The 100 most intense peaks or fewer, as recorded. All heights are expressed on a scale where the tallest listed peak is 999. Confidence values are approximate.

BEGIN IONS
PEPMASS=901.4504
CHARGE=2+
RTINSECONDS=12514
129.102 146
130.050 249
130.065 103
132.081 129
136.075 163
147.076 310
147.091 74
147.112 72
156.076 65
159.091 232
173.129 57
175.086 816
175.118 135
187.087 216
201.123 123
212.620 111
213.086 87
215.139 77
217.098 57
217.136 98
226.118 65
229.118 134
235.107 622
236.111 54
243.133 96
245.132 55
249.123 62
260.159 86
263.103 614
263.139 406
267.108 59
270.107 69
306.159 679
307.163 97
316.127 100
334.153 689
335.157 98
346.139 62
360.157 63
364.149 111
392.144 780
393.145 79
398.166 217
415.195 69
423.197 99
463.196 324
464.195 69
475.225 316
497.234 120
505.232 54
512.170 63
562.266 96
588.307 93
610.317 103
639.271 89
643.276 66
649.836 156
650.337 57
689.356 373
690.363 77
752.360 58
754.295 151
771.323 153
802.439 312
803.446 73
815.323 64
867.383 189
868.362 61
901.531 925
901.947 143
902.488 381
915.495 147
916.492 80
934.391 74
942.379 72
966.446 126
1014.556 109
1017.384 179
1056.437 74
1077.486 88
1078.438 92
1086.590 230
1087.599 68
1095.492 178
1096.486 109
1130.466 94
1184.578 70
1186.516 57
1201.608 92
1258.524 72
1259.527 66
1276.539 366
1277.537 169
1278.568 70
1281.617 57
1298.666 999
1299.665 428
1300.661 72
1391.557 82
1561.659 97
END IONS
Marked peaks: y1-H2O (129.102) | y1 (147.112) | a2 (217.136) | b2 (245.132) | b3 (360.157) | y8 (915.495) | y8 iso1 (916.492) | y9 (1014.556)
Candidate sequences:
* MLDAEDIVGTLRPDEK	90%
PTMs: none | Chemical formula: C76H128N20O28S | Share of listed intensity explained: 4% | Cleavages seen: 5 of 15 | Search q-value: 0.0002 | Precursor neutral mass: 1800.886 Da | Order not shown by the fragments: M1-L2, A4-I7, G9-E15

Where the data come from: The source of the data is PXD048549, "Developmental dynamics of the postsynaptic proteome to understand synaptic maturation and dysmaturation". The study's record names Callithrix jacchus and Mus musculus. Sample details: health: normal; time: adult; extract: postsynaptic density fraction. Protein digestion was performed with trypsin. The spectra come from Q Exactive HF-X, and fragmentation was by HCD.